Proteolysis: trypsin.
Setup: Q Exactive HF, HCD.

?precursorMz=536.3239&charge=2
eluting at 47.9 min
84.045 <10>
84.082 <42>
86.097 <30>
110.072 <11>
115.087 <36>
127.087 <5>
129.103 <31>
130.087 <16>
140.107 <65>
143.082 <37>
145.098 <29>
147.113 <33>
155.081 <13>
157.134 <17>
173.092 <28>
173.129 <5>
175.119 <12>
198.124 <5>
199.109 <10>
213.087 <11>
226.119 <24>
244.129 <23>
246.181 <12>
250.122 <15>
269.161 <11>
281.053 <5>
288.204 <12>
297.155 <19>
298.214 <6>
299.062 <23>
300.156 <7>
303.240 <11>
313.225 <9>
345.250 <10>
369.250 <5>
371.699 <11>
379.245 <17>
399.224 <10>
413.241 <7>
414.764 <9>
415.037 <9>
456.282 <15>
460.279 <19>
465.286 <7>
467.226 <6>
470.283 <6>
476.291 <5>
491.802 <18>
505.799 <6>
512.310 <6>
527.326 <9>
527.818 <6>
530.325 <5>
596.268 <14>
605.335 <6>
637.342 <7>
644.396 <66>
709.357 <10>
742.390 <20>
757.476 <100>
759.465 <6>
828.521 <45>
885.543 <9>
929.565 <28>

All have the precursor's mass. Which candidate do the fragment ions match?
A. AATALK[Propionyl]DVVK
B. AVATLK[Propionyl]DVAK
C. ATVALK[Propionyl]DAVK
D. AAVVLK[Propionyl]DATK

Answer: A, AATALK[Propionyl]DVVK. Matched ions (b and y): 13 for A, 2 for B, 4 for C and 4 for D.

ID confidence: good
Assignments: {"immonium K-NH3": 84.082, "immonium L/I": 86.097, "a2": 115.087, "y1-H2O": 129.103, "y1-NH3": 130.087, "b2": 143.082, "AT-CO internal": 145.098, "y1": 147.113, "AT-H2O internal": 155.081, "AT internal": 173.092, "b3-H2O": 226.119, "b3": 244.129, "y2": 246.181, "b4-H2O": 297.155, "LK[Propionyl] internal": 298.214, "K[Propionyl]D internal": 300.156, "y3": 345.250, "ALK[Propionyl] internal": 369.250, "y6++": 379.245, "K[Propionyl]DV internal": 399.224, "LK[Propionyl]D internal": 413.241, "y7++": 414.764, "y8-H2O++": 456.282, "y4": 460.279, "y8++": 465.286, "y9-H2O++": 491.802, "LK[Propionyl]DV internal": 512.310, "y5": 644.396, "y6": 757.476, "y7": 828.521, "y8": 929.565}